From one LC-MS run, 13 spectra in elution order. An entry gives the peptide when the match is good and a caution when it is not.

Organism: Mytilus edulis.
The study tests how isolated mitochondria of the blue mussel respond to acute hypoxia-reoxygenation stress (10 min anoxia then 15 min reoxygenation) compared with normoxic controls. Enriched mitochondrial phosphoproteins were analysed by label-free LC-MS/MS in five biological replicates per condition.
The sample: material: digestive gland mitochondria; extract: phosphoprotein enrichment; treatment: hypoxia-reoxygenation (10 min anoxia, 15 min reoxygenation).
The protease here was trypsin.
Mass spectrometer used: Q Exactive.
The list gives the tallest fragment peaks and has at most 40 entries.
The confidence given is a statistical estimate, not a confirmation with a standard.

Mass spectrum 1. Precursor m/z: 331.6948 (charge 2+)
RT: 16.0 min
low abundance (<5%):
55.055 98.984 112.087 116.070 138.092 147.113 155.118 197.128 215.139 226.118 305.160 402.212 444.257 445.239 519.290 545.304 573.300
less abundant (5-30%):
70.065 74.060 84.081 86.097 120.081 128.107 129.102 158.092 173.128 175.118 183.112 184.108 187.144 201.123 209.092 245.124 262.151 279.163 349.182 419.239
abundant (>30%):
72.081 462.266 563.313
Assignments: -
Proposed peptides: not identified

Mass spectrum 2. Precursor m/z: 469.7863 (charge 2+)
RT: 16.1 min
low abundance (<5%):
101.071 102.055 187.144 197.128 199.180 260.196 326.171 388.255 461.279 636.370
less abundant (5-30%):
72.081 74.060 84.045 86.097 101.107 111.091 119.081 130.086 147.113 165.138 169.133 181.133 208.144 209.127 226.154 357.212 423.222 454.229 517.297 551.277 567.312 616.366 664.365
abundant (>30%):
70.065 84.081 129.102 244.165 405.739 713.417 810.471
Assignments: 147.113 y1, 244.165 y2, 810.471 y7, 405.739 y7^2, 129.102 y1-18, 130.086 y1-17, 226.154 y2-18, 101.107 a1, 461.279 parent-17^2, 326.171 internal-PDI, 423.222 internal-PDIP, 454.229 internal-LQPD, 70.065 imm P, 84.045 imm Q-17, 84.081 imm K-17, 86.097 imm L/I, 101.071 imm Q
Proposed peptides: {"KLQPDIPK": "35%", "other": "65%"}

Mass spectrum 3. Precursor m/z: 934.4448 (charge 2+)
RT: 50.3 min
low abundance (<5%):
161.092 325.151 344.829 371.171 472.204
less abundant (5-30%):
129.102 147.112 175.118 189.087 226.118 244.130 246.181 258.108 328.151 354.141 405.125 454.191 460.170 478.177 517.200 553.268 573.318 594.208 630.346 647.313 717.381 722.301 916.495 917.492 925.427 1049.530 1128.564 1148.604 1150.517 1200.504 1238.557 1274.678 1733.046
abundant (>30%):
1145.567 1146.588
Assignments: -
Proposed peptides: unknown

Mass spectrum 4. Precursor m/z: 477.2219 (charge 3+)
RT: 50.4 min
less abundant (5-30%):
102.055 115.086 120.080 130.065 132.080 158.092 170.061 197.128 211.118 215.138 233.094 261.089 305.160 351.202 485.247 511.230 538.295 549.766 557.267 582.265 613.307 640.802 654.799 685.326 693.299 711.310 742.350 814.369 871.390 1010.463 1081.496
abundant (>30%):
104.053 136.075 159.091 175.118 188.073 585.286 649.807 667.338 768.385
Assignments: -
Proposed peptides: no confident match

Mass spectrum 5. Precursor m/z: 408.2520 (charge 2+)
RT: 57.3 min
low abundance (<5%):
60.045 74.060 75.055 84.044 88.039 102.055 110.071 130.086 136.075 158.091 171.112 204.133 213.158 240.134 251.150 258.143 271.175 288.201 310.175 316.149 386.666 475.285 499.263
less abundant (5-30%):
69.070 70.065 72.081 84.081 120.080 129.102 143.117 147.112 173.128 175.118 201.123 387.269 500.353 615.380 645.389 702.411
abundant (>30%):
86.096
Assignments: 175.118 y1, 288.201 y2, 387.269 y3, 500.353 y4, 615.380 y5, 702.411 y6, 201.123 b2, 316.149 b3, 158.091 y1-17, 271.175 y2-17, 173.128 a2, 213.158 internal-IV, 60.045 imm S, 72.081 imm V, 86.096 imm L/I, 88.039 imm D
Proposed peptides: {"ISDIVLR": "95%"}
Theoretical neutral mass: 814.4913 Da | Mass error: -2.2 ppm

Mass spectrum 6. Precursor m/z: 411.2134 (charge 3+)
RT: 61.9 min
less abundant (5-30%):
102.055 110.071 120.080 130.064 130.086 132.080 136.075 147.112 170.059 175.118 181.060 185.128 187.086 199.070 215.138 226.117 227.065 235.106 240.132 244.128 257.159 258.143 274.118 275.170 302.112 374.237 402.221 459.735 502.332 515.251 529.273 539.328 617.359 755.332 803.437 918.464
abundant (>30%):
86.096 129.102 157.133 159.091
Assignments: -
Proposed peptides: not identified

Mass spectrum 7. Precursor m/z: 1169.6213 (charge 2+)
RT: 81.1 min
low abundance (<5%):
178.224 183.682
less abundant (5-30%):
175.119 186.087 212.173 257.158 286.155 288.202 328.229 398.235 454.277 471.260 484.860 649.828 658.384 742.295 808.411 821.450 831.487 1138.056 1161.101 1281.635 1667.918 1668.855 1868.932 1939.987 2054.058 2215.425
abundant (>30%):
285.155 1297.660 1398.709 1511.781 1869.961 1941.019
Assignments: -
Proposed peptides: no peptide assigned

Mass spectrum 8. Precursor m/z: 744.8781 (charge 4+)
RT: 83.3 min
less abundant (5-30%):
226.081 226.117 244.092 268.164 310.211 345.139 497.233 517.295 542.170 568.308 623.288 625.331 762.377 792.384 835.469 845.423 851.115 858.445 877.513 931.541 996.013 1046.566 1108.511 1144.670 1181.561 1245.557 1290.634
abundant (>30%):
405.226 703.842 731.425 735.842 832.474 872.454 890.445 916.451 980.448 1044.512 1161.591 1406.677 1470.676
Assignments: -
Proposed peptides: none found

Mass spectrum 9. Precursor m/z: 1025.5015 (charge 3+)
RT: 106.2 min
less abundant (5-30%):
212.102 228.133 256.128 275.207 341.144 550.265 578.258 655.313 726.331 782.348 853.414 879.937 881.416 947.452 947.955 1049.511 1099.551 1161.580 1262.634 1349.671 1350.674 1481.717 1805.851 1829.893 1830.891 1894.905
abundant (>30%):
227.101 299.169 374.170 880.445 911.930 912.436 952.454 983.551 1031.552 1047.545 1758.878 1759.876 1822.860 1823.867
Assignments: -
Proposed peptides: no confident match

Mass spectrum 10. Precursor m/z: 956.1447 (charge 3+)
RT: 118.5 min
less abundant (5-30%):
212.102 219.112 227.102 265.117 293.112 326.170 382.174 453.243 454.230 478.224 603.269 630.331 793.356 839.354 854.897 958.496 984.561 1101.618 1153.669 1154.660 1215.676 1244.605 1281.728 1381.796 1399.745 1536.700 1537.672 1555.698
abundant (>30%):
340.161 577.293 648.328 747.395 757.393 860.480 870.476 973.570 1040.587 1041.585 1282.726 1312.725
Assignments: -
Proposed peptides: none found

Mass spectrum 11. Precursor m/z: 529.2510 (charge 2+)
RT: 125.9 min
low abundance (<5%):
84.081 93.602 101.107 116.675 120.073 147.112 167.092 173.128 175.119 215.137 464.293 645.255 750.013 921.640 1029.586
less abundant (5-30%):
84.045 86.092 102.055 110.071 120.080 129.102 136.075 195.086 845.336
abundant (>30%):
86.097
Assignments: -
Proposed peptides: no peptide assigned

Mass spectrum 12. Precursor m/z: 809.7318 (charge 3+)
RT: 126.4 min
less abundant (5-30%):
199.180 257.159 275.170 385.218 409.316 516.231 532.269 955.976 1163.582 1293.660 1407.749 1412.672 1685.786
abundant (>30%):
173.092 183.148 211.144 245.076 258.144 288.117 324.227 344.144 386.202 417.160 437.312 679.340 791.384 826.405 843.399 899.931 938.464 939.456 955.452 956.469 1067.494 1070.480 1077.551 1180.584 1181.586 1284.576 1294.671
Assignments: -
Proposed peptides: unassigned
Part of the spectrum fits: LPLIIEFTQESAQK, charge 2, m/z 808.95; its peaks: 211.144 b2, 275.170 y2, 324.227 b3, 437.312 b4, 791.384 y7, 938.464 y8, 1067.494 y9, 1180.584 y10, 1293.660 y11

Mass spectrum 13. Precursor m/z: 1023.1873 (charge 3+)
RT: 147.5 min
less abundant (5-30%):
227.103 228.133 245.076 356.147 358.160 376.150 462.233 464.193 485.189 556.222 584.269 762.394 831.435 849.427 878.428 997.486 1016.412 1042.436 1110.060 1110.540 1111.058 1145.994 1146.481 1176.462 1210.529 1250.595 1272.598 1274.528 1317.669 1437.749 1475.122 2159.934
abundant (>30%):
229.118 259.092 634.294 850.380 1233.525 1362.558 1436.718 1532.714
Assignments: -
Proposed peptides: unassigned